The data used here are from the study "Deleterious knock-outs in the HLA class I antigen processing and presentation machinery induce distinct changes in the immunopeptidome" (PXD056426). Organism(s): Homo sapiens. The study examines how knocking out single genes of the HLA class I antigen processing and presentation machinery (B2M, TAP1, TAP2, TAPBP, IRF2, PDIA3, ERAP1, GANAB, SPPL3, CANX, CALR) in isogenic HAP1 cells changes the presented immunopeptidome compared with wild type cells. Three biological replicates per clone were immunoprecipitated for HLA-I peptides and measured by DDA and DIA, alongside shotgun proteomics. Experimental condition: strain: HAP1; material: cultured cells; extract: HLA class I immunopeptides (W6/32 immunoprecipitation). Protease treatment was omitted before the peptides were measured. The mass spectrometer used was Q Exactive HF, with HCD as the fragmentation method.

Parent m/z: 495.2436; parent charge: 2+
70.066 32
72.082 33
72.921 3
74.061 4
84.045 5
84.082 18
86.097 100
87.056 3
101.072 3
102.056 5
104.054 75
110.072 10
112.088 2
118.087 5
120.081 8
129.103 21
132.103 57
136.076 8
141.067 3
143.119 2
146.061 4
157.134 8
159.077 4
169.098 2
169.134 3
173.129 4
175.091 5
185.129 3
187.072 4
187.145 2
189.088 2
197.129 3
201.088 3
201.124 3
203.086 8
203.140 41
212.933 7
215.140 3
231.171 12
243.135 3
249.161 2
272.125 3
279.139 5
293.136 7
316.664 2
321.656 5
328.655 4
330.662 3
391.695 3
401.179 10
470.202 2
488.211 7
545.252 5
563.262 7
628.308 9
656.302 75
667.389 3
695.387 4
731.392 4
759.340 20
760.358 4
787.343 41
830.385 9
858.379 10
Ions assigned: [(132.103, "y1 +L"), (203.140, "y2 +A"), (401.179, "b3 +RED"), (488.211, "b4 +S"), (293.136, "b5++ +P"), (656.302, "b6 +A"), (328.655, "b6++"), (787.343, "b7 +M"), (858.379, "b8 +A"), (185.129, "y2-H2O"), (470.202, "b4-H2O"), (628.308, "a6"), (830.385, "a8"), (169.098, "int PA"), (175.091, "int AM-CO"), (203.086, "int AM"), (70.066, "imm P"), (84.045, "imm E-H2O"), (86.097, "imm L/I"), (102.056, "imm E"), (104.054, "imm M"), (112.088, "imm R-NH3")]
Peptide: REDSPAMAL
ID confidence: 99%
Modified residues: none
Chemical formula: C40H68N12O15S
Precursor mass error: +7.9 ppm
Matched intensity: 66%
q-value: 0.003
Protein match: Mediator of RNA polymerase II transcription subunit 14 (MED14, O60244)
Location: 578-586
Observed mass: 988.473 Da